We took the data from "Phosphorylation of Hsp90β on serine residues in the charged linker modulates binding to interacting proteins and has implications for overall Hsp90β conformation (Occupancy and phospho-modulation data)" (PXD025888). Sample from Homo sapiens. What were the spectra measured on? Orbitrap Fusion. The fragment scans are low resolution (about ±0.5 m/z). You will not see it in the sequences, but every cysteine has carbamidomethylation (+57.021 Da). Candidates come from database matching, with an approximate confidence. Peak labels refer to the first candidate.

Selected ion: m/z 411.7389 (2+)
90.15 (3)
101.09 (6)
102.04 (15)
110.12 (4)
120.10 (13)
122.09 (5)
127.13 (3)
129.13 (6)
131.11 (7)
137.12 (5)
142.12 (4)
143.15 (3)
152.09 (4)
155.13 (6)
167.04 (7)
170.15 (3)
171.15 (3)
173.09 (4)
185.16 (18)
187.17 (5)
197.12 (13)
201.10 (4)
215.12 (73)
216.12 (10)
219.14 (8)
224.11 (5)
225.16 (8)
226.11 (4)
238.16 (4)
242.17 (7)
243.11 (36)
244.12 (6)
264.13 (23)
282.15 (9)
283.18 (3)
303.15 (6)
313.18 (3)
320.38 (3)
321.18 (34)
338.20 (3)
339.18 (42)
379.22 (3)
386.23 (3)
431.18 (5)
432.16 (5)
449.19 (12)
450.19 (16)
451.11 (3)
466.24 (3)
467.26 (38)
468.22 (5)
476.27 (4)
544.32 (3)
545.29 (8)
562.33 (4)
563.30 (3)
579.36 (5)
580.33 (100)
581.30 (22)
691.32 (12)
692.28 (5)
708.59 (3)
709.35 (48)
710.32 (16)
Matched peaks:
185.16	y1
282.15	y2
339.18	y3
467.26	y4
580.33	y5
709.35	y6
243.11	b2
264.13	y2-18
321.18	y3-18
449.19	y4-18
450.19	y4-17
562.33	y5-18
691.32	y6-18
225.16	b2-18
338.20	b3-18
466.24	b4-18
215.12	a2
451.11	y4-17 M+1
468.22	y4 M+1
581.30	y5 M+1
710.32	y6 M+1
Sequences that fit:
1) LELQGPR(+10.01) - near certain, 99%
Modified residues: a heavy SILAC label on R7
Formula: C29[13C]6H61N7[15N]4O11
Precursor mass error: -0.3 ppm
Share of listed intensity explained: 70%
Measured neutral mass: 821.463 Da